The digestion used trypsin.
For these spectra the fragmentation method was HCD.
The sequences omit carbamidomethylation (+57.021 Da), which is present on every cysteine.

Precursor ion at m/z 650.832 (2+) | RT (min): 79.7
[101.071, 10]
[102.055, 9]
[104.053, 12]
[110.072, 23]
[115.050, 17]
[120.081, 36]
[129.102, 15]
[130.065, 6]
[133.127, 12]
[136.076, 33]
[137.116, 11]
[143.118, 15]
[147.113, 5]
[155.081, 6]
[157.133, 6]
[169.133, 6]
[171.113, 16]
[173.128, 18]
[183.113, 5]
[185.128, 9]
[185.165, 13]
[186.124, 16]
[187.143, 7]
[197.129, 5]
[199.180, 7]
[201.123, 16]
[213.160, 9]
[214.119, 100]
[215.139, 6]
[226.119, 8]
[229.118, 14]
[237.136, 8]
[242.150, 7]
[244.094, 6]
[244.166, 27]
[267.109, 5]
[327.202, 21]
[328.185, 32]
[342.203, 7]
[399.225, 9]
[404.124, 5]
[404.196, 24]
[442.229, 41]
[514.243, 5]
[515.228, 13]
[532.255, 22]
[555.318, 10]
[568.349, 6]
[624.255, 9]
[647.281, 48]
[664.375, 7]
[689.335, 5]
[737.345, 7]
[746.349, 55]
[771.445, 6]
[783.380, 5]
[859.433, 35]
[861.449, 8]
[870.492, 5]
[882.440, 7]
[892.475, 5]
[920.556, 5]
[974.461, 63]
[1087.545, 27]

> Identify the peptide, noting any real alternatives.
(carb)-AVLDLVDQCPK
Conf.: secure, 99%

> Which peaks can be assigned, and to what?
147.11: y1 | 244.17: y2 | 404.20: y3 | 532.26: y4 | 647.28: y5 | 746.35: y6 | 859.43: y7 | 974.46: y8 | 1087.55: y9 | 115.05: b1 | 214.12: b2 | 327.20: b3 | 442.23: b4 | 555.32: b5 | 129.10: y1-H2O | 514.24: y4-H2O | 515.23: y4-NH3 | 186.12: a2 | 185.17: internal-VL-CO | 201.12: internal-LD-CO | 213.16: internal-VL | 229.12: internal-LD | 244.09: internal-DQ | 328.19: internal-VLD | 342.20: internal-LDL | 404.12: internal-DQC | 101.07: Q immonium

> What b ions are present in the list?
b1, b2, b3, b4 and b5.